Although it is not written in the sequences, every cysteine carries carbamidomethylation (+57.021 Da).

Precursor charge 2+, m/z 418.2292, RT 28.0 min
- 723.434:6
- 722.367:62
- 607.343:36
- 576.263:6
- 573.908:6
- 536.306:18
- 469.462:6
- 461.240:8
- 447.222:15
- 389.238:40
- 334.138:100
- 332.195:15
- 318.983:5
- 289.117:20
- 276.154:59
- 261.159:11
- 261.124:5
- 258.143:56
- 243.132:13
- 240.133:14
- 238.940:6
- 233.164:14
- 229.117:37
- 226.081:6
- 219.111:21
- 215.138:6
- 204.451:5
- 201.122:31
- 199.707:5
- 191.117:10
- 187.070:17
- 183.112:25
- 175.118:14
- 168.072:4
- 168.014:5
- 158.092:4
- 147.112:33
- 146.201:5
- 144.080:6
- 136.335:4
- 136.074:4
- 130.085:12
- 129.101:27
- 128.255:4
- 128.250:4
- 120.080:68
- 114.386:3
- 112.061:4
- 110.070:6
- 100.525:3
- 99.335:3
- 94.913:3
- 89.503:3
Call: IDAFIEK
Match confidence: secure, 99%
Modified residues: none
Elemental formula: C39H62N8O12
Calculated monoisotopic mass: 834.4487 Da
Precursor error: -5.8 ppm
Cleavages seen: 6 of 6
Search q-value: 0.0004
Protein: PIN domain-containing protein (Fjoh_3658, A5FDQ3)
Organism: Flavobacterium johnsoniae
Measured neutral mass: 834.444 Da
Ions assigned: internal DAF at 334.138, F immonium at 120.080, y6 at 722.367, y2 at 276.154, y2-18 at 258.143, y3 at 389.238, b2 at 229.117, y5 at 607.343, y1 at 147.112, a2 at 201.122, y1-18 at 129.101, internal AF at 219.111, y4 at 536.306, internal DA at 187.070, b4 at 447.222, internal AFI at 332.195, internal FI-28 at 233.164, internal IE at 243.132, y1-17 at 130.085, internal FI at 261.159, internal AF-28 at 191.117, internal AFIE at 461.240, internal IE-28 at 215.138

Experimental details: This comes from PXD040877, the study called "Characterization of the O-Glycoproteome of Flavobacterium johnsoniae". The origin of the sample is Flavobacterium johnsoniae UW101. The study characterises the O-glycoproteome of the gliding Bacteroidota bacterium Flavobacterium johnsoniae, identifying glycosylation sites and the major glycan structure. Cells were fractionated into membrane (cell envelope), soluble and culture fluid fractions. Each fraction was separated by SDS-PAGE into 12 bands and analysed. The digesting enzyme was trypsin. The instrument in this experiment was Orbitrap Fusion Lumos.